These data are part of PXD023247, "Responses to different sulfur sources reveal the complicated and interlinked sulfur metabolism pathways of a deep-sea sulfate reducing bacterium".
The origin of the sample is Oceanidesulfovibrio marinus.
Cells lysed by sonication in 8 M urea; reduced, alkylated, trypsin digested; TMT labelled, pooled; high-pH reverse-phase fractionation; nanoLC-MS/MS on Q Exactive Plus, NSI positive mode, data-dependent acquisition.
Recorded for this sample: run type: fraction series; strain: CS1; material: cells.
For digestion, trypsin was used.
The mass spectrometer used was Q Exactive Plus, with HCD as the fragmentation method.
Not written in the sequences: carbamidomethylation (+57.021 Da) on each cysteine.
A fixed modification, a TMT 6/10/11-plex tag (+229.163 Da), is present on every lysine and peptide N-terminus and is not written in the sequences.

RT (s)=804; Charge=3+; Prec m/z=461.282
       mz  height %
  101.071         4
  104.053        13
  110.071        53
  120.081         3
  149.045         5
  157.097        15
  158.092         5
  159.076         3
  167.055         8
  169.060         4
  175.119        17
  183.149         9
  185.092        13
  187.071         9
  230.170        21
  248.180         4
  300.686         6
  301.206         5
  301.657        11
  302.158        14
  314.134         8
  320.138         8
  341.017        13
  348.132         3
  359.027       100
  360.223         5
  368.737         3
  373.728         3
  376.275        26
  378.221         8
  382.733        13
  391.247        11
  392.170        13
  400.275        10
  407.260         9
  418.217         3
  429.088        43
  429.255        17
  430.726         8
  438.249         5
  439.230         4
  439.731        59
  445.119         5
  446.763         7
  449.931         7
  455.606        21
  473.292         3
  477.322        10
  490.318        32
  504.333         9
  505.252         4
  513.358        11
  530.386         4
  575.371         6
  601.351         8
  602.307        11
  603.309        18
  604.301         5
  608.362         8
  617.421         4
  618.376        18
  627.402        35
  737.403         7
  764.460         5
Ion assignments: Imm-Q at 101.071, Imm-H at 110.071, intact tag at 230.170, b1+ at 301.206, b5-H2O++ at 373.728, y1+ at 376.275, y4++ at 378.221, b5++ at 382.733, b2+ at 400.275, b6-NH3++ at 438.249, b6++ at 446.763, parent-NH3+++ at 455.606, y2-NH3+ at 473.292, y2+ at 490.318, b3+ at 513.358, y3-NH3+ at 601.351, y3+ at 618.376, b4+ at 627.402, b5+ at 764.460
Peptide candidates:
  AVLNHQNK (99%)
PTMs: only the fixed ones | Elemental formula: C55[13C]8H106N16[15N]2O16 | Theoretical neutral mass: 1380.8243 Da | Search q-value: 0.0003 | Protein: Type I-C CRISPR-associated protein Cas7/Csd2 (cas7c, A0ABX6NI78) | Protein's organism: Oceanidesulfovibrio marinus